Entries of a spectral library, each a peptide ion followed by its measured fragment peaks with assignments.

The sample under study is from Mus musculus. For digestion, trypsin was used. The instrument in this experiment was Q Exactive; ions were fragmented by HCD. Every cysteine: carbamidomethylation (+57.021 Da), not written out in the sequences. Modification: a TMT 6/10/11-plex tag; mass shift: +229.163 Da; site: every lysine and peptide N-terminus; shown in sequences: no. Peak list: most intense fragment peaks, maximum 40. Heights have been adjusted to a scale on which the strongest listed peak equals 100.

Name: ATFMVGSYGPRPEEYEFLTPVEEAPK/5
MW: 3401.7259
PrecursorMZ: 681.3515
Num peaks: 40
102.0550 17 imm. E
104.0529 14 imm. M
110.0712 7
120.0806 52 imm. F
136.0753 40 imm. Y
169.1330 35 internal-PV-CO
197.1279 23 internal-PV
215.1384 5 internal-LT
229.1176 4 internal-VE
230.1695 28 tag ion
233.1640 4
237.1671 39 y2^2
241.0811 5 internal-EE-H2O
248.1800 20
259.0918 7 internal-EE
298.1751 5 internal-TPV
301.2063 5 b1
326.1700 17 internal-PVE
376.2745 32 y1
402.2538 10 b2
427.2173 4 internal-TPVE
455.2119 8 internal-PVEE
473.3272 100 y2
521.3271 5 a3
544.3641 12 y3
549.3218 29 b3
652.3672 4
673.4059 7 y4
779.4294 6 b5
802.4492 8 y5
876.4321 8 b14^2
905.4723 4 b7-H2O
957.9639 4 b15^2
958.4720 5 b15^2 13C
998.5703 4 y7
1008.4870 4
1022.4849 13 b16^2
1022.9861 23 b16^2 13C
1096.0188 6 b17^2
1096.5204 9 b17^2 13C
Posterior probability: 0.99